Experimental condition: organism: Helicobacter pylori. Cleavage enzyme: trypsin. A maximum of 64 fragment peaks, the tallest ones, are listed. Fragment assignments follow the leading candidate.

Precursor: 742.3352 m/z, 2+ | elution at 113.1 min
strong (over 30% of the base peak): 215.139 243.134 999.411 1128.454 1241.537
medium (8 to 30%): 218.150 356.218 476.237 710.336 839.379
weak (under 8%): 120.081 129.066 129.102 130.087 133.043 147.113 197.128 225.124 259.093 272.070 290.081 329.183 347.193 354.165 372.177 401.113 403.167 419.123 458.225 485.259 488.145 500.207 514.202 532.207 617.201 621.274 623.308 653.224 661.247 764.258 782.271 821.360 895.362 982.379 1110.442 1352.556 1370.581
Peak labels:
147.11  y1 +K
218.15  y2 +A
347.19  y3 +E
476.24  y4 +E
623.31  y5 +F
710.34  y6 +S
839.38  y7 +E
999.41  y8 +C[Carbamidomethyl]
500.21  y8 2+
1128.45  y9 +E
1241.54  y10 +I
621.27  y10 2+
1370.58  y11 +E
243.13  b2 +IE
356.22  b3 +I
485.26  b4 +E
129.10  y1-H2O
130.09  y1-NH3
329.18  y3-H2O
458.23  y4-H2O
982.38  y8-NH3
1110.44  y9-H2O
225.12  b2-H2O
215.14  a2
259.09  EE internal
272.07  EC[Carbamidomethyl]-H2O internal
290.08  EC[Carbamidomethyl] internal
354.17  EIE-H2O internal
372.18  EIE internal
401.11  EC[Carbamidomethyl]E-H2O internal
403.17  IEC[Carbamidomethyl] internal
419.12  EC[Carbamidomethyl]E internal
532.21  EIEC[Carbamidomethyl] internal
120.08  F immonium
133.04  C(cam) immonium
Interpretation: IEIEC[Carbamidomethyl]ESFEEAK
Est. probability: 99%
Modified residues: carbamidomethylation on C5 | Calculated monoisotopic mass: 1482.6548 Da | Precursor error: +0.7 ppm | Explained intensity: 94% | Bond coverage: 11 of 11 | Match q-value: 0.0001 | Source protein: Probable nicotinate-nucleotide pyrophosphorylase [carboxylating] (nadC, O25909) | Species: Helicobacter pylori | Stretches of unproven order: none